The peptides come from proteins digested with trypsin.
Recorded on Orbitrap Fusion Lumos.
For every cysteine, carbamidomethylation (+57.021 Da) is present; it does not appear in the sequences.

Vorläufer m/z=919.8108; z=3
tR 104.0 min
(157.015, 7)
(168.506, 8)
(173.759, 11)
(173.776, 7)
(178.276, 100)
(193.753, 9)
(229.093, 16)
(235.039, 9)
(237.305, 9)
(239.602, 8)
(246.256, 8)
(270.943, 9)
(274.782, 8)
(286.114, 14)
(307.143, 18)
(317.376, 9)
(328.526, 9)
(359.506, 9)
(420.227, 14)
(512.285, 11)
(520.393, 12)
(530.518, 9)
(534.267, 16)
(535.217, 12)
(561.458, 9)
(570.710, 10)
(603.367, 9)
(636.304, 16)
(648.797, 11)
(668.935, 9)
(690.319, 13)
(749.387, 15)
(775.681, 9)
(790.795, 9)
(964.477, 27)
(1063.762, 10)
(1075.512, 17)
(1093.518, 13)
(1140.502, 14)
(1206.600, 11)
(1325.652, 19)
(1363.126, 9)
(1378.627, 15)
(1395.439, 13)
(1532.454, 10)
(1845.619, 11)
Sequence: NNGILPLSNECLLLIEGGTLSEICK [probable, 90%]
Mods: only the fixed ones; Calculated monoisotopic mass: 2756.4089 Da; Precursor error: +0.6 ppm; Share of listed intensity explained: 31%; Backbone bonds with an ion: 11 of 24; Observed mass: 2756.411 Da
Peak labels: 229.093 is b2 | 286.114 is b3 | 307.143 is y2 | 420.227 is y3 | 512.285 is b5 | 636.304 is y5 | 749.387 is y6 | 964.477 is y9 | 1075.512 is y10-H2O | 1093.518 is y10 | 1206.600 is y11 | 1325.652 is b12